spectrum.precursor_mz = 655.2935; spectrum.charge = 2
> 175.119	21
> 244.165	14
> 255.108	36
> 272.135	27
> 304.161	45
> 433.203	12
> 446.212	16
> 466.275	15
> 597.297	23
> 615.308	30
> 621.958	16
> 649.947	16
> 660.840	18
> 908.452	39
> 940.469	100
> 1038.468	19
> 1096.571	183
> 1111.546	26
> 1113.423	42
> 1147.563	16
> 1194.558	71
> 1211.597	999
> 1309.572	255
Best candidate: DRPLS[Phospho]VEEER
Confidence in the match: almost certain, 99%
Calculated monoisotopic mass: 1308.5711 Da
Mass error: +1.0 ppm
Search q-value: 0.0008
Observed mass: 1308.572 Da
Peptide ends: one end was not made by the enzyme
Residues whose order the peaks leave open: P3-E7
Peaks accounted for: 1309.57 -> p, 1096.57 -> y9-H3PO4, 940.47 -> y8-H3PO4, 1194.56 -> y9, 304.16 -> y2, 908.45 -> b8-H3PO4, 255.11 -> b2-NH3, 272.14 -> b2, 175.12 -> y1, 433.20 -> y3

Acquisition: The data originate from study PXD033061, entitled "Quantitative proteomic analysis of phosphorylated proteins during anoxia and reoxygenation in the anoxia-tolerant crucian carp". Biological source: Carassius carassius. Sample details: material: brain; extract: phosphopeptides (TiO2 enrichment). Digestion of the proteins employed trypsin. Instrument: Q Exactive.